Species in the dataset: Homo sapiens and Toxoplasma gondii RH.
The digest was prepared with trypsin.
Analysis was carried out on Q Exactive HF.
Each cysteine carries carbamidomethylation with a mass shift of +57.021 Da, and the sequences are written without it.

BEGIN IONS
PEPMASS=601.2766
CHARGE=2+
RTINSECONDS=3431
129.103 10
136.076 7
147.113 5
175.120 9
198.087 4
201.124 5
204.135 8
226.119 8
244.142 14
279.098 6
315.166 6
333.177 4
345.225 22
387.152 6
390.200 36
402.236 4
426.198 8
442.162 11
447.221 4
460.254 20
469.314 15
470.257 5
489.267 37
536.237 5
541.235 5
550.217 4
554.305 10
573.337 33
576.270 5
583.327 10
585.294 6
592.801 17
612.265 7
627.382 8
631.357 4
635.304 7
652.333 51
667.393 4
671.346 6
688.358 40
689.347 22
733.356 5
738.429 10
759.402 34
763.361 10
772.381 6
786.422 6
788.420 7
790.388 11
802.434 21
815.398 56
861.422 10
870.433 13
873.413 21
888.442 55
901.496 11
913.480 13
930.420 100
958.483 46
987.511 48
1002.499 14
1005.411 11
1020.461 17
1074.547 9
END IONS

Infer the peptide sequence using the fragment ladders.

Precursor m/z 601.2766, charge 2+, neutral mass 1200.539 Da.

y ions in order from the C-terminus, measured from water plus a proton (19.018):
y1 147.113: +128.095 = K
y2 204.135: +57.022 = G
y3 333.177: +129.042 = E
y4 390.200: +57.023 = G
y5 489.267: +99.067 = V
y6 652.333: +163.066 = Y
y7 815.398: +163.065 = Y
y8 930.420: +115.022 = D
Last y -> MH+ (whole peptide): 271.13 = a gap that may be D + R (this step gives no order)

b ladder from the N-terminus, baseline proton = 1.007:
b 387.152: +386.145 = an unresolved gap
b 550.217: +163.065 = Y

Result: <gap 271.13>DYYVGEGK, incomplete where a mass is shown.

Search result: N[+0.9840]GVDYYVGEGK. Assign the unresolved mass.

271.13 = N[+0.9840]GV (calculated 271.117)
Its calculated mass is 1200.530 Da, and the precursor gives 1200.539.

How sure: 98%
Identified fragments:
y8: 930.420
y7: 815.398
y6: 652.333
y5: 489.267
y4: 390.200
int DYY: 442.162
y1-H2O: 129.103
y2: 204.135
y6-NH3: 635.304
imm. Y: 136.076
y3-H2O: 315.166
b4: 387.152
y1: 147.113
y3: 333.177
b5: 550.217